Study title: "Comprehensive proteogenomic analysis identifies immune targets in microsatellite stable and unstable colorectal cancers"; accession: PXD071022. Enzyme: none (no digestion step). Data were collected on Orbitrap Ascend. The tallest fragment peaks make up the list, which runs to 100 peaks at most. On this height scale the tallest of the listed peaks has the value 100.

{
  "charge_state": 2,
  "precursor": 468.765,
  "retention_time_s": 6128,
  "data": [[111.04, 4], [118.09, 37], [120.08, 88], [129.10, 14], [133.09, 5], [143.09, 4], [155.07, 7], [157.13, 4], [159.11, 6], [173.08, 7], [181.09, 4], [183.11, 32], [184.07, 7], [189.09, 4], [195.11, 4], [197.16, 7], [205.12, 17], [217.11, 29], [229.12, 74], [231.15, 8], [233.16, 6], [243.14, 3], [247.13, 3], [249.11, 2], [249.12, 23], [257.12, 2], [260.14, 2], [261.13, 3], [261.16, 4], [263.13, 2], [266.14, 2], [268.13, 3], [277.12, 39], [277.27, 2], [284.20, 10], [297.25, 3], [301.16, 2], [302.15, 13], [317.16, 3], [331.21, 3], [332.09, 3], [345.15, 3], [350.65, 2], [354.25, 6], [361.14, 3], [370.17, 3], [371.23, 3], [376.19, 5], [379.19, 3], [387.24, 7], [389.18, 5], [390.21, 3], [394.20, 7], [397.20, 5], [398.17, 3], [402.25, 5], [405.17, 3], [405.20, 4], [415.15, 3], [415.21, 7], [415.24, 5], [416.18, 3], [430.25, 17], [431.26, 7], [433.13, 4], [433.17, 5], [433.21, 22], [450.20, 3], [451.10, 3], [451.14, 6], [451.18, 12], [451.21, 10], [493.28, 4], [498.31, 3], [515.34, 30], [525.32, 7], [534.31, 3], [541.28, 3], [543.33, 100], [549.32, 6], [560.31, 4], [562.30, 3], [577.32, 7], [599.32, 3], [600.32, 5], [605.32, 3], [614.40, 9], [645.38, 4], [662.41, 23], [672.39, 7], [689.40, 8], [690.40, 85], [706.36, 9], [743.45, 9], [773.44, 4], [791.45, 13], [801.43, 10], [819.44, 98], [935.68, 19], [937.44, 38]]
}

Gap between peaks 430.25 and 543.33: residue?
Gap: 113.08 | Match: leucine or isoleucine (L/I) | Residue mass: 113.08

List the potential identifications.
KMGLIFEV
Confidence in the match: very strong, 99%

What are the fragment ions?
y1 = 118.09, F immonium = 120.08, y2-H2O = 229.12, IF-CO internal = 233.16, y2 = 247.13, FE-CO internal = 249.12, b2 = 260.14, IF internal = 261.16, FE internal = 277.12, GLI internal = 284.20, MGL internal = 302.15, b3 = 317.16, y3-H2O = 376.19, IFE internal = 390.21, y3 = 394.20, a4 = 402.25, MGLI internal = 415.24, b4 = 430.25, GLIF internal = 431.26, a5 = 515.34, b5-H2O = 525.32, b5 = 543.33, a6 = 662.41, b6-H2O = 672.39, b6 = 690.40, a7 = 791.45, b7-H2O = 801.43, b7 = 819.44